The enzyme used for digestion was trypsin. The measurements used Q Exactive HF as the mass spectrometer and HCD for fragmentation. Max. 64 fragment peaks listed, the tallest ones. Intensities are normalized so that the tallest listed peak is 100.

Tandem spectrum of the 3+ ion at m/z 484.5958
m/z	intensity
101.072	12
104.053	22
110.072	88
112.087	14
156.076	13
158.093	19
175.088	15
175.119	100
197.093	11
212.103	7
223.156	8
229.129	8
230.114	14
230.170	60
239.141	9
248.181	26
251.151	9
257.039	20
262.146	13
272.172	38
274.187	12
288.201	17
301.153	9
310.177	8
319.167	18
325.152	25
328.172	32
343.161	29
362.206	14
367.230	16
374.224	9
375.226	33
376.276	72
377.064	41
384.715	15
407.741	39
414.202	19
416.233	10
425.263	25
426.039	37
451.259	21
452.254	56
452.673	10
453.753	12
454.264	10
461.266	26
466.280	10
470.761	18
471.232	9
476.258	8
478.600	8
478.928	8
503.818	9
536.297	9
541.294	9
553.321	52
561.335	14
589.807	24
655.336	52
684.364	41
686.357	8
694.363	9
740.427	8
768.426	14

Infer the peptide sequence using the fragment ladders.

With a charge of 3+, the precursor at m/z 484.5958 amounts to 1450.766 Da as a neutral molecule.

Here is the y series, read from the C-terminus and starting from water plus a proton (19.018):
y1 175.119: +156.101 = R
y2 288.201: +113.082 = L/I
y3 425.263: +137.062 = H
y4 553.321: +128.058 = Q
y5 684.364: +131.043 = M
Intact peptide (MH+) less the final y ion: 767.41 = a stretch that the mass alone does not identify

Reading the b ions from the N-terminus, with a proton (1.007) as the start:
b1 367.230: +366.223 = H with the terminal +229.16
b2 454.264: +87.034 = S
b3 541.294: +87.030 = S
b4 655.336: +114.042 = N
b5 768.426: +113.090 = L/I

Calculated mass 1450.767 Da; matched peptide (tmt)-HSSNLMQHIR. Note that the steps do not separate L from I.

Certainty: 99%
Peak annotations: 101.072 (imm(Q)), 104.053 (imm(M)), 110.072 (imm(H)), 112.087 (imm(R-17)), 158.093 (y1-17), 175.119 (y1), 230.170 (tag ion), 262.146 (b3-18^2), 288.201 (y2), 319.167 (b4-18^2), 328.172 (b4^2), 367.230 (b1), 384.715 (b5^2), 425.263 (y3), 454.264 (b2), 478.600 (precursor-18^3), 536.297 (y4-17), 541.294 (b3), 553.321 (y4), 655.336 (b4), 684.364 (y5), 740.427 (a5), 768.426 (b5)